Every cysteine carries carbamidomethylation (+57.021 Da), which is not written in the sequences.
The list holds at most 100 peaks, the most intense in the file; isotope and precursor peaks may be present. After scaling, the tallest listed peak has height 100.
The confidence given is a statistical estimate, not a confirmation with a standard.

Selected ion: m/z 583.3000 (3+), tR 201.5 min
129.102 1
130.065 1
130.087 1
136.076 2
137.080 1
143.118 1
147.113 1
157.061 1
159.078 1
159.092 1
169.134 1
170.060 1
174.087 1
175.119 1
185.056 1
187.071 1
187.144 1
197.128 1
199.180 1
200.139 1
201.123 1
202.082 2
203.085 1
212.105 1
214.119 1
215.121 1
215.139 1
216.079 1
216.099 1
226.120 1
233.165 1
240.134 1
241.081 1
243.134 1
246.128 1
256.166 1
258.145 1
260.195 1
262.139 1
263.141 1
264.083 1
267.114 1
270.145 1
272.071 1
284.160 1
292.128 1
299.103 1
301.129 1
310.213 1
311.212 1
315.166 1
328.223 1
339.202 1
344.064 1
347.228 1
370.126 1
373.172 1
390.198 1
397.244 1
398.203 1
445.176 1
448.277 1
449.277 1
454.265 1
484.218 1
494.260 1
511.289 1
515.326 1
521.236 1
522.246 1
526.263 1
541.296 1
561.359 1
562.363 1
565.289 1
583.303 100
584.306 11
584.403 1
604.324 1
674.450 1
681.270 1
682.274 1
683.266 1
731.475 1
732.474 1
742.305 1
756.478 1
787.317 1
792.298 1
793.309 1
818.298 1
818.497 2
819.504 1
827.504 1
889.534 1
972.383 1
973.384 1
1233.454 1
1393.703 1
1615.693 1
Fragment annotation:
mz,ion
147.113,y1 +K
260.195,y2 +L
347.228,y3 +S
448.277,y4 +T
561.359,y5 +L
674.450,y6 +L
731.475,y7 +G
818.497,y8 +S
889.534,y9 +A
214.119,b2 +VN
787.317,b6
129.102,y1-H2O
130.087,y1-NH3
216.099,int(ASG)
240.134,int(SGL-H2O)
258.145,int(SGL)
310.213,int(LLT-H2O)
328.223,int(LLT)
159.092,Imm-W
215.121,b2 iso1
449.277,y4 iso1
562.363,y5 iso1
732.474,y7 iso1
819.504,y8 iso1
Putative peptide: VNWEEEAASGLLTSLK with an M+1 precursor
ID confidence: 90%
Modified residues: none; Intensity explained: 8%; Protein's organism: Homo sapiens; Observed mass: 1746.878 Da (M+1 peak)

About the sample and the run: organism=Homo sapiens. Conditions of this sample: material: colon mucosa biopsy (sigmoid); clinical group: healthy control; method: nanoLC C18, Q Exactive Plus, positive DDA, label-free. Enzyme: trypsin. Ions fragmented via HCD.